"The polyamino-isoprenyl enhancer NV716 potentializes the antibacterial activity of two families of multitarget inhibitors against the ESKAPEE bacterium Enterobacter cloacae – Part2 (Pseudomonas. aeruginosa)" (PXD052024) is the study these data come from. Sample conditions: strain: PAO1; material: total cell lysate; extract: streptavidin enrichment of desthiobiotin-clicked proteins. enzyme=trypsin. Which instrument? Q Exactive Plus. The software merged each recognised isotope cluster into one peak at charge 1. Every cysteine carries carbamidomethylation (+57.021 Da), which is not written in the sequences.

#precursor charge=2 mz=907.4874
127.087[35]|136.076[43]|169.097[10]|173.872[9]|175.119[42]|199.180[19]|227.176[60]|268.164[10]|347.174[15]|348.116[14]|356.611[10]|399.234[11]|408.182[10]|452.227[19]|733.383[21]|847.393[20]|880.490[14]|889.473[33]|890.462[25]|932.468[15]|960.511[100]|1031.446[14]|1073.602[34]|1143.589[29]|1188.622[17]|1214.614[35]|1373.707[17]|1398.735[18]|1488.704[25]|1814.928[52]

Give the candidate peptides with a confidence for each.
ILVDGQDIAGVTQESLR (confident, 99%)

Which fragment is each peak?
175.119 is y1, 199.180 is a2, 227.176 is b2, 733.383 is y6, 889.473 is y8, 960.511 is y9, 1073.602 is y10, 1188.622 is y11, 1373.707 is y13

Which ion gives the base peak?
Peak m/z 960.511 -> y9: the last 9 residues (AGVTQESLR), charge 1+.

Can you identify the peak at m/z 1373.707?
For m/z 1373.707, the assignment is y13: the last 13 residues (GQDIAGVTQESLR), charge 1+.

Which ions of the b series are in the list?
b2.